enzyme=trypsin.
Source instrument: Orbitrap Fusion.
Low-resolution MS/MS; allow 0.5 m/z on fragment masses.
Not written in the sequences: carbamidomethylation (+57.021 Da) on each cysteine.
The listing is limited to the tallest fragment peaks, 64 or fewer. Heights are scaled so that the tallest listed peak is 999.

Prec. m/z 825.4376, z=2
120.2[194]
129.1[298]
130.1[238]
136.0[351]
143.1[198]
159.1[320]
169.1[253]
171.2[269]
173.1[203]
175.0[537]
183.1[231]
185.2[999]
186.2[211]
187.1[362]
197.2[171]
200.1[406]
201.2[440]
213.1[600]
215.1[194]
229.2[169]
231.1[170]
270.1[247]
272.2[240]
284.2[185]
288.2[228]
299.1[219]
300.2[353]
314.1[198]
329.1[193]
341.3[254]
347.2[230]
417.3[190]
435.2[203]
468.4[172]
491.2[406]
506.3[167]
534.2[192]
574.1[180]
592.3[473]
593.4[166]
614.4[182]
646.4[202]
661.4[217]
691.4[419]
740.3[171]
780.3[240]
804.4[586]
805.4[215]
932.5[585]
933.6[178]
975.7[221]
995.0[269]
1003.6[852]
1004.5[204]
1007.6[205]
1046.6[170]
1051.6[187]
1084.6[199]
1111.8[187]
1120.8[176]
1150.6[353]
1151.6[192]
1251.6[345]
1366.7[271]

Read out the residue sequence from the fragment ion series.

The precursor sits at m/z 825.4376 with charge 2+, so the neutral mass is 1648.861 Da.

y ions, from the C-terminus, starting at water plus a proton (19.018):
y1 175.0: +156.0 = R
y(n) 491.2: +316.2 = a gap consistent with C(+57.02) + R
y(n) 592.3: +101.1 = T
y(n) 691.4: +99.1 = V
y(n) 804.4: +113.0 = L/I
y(n) 932.5: +128.1 = K/Q
y(n) 1003.6: +71.1 = A
y(n) 1150.6: +147.0 = F
y(n) 1251.6: +101.0 = T
y(n) 1366.7: +115.1 = D
Spacing between the final y ion and MH+: 283.2 = a gap consistent with P + W

b ions: N-terminus first, starting mass one proton (1.007):
b2 213.1: +212.1 = a gap consistent with D + P, or L/I + V
b3 284.2: +71.1 = A

From these steps alone: <212.1>ADTFA(K/Q)LVT<316.2>R. L = Leu or Ile.

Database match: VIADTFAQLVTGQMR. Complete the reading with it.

Gap 212.1 -> VI (212.152)
Gap 316.2 -> GQM (316.121)
Whole peptide: calculated 1648.861 Da, measured 1648.861.

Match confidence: secure
Assigned peaks:
175.0,y1
185.2,a2
213.1,b2
284.2,b3
288.2,y2-H2O
491.2,y4
592.3,y5
593.4,y5 isotope
691.4,y6
804.4,y7
805.4,y7 isotope
932.5,y8
933.6,y8 isotope
1003.6,y9
1004.5,y9 isotope
1150.6,y10
1151.6,y10 isotope
1251.6,y11
1366.7,y12